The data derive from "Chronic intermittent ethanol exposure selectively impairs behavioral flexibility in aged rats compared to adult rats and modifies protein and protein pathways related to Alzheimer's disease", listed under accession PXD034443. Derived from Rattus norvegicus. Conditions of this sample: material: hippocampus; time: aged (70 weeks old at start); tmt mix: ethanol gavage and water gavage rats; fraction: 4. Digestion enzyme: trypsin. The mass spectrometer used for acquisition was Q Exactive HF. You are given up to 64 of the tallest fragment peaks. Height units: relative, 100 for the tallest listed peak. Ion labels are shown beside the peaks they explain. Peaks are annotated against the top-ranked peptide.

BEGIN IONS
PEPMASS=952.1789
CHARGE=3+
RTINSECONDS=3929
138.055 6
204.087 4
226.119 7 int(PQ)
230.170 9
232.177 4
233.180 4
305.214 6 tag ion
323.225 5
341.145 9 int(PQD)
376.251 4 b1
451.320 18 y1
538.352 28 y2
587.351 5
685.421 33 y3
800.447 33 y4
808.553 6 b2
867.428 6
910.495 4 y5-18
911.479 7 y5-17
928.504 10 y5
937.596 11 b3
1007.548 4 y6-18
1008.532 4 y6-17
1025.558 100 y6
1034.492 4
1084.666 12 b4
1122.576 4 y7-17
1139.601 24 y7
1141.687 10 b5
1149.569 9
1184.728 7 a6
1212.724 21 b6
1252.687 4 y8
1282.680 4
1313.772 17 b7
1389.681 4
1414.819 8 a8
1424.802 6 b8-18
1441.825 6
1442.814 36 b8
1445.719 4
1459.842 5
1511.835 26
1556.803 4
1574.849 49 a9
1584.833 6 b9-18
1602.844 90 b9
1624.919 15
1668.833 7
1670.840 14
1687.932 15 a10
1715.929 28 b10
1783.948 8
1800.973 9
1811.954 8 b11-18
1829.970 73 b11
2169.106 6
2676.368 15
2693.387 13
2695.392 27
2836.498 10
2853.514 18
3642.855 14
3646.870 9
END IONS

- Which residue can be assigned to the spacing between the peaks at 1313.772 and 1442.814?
  The gap amounts to 129.042; the matching residue is glutamate (E) at residue mass 129.043.

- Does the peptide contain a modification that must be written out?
  Yes, modified as follows: a TMTpro tag on the N-terminus, a TMTpro tag on K2, carbamidomethylation on C9 and a TMTpro tag on K17.

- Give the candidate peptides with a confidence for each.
  (tmtpro)-AK(tmtpro)EFGATEC(cam)INPQDFSK(tmtpro)
Reliability: 0.99

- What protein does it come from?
  Alcohol dehydrogenase class-3 (Adh5, P12711), residues 232 to 248; it is shared, with other genes numbering 1.